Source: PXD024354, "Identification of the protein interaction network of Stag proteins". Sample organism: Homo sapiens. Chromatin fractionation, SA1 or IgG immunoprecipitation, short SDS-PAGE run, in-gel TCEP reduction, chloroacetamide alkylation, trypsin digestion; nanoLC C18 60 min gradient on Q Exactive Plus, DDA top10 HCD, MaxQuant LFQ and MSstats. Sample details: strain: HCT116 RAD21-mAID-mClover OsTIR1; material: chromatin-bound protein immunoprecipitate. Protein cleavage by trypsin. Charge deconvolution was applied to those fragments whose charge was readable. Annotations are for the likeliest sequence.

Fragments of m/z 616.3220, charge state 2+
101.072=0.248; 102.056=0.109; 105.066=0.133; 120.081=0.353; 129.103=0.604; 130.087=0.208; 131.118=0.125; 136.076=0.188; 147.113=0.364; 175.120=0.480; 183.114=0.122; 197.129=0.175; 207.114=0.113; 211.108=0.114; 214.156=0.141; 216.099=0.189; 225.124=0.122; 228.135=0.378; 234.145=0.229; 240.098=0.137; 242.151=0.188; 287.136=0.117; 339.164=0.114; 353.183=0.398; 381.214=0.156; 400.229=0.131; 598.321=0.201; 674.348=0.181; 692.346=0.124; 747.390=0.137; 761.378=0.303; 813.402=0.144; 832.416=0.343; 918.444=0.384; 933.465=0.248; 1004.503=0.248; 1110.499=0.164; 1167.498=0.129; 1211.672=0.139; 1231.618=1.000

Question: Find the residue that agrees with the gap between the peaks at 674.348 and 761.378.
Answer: The two peaks differ by 87.030; this matches serine (S), residue mass 87.032.

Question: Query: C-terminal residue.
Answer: Arginine, i.e. R.

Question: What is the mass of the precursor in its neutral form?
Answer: Applying (m/z − 1.00728) × 2 yields 1230.629 Da.

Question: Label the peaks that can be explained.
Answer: y1 = 175.120, y5 = 674.348, y6 = 761.378, y7 = 832.416, y8 = 933.465, y9 = 1004.503, b2 = 228.135, y2-NH3 = 287.136, b2-NH3 = 211.108, Q immonium = 101.072, E immonium = 102.056

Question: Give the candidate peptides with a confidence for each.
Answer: LNATASLEQER
Estimated probability: 90%
Could also be: none found

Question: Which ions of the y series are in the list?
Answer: y1, y5, y6, y7, y8 and y9.

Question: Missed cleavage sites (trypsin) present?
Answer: No.

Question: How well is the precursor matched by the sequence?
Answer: The m/z calculates to 616.3175, so the error is +7.3 ppm.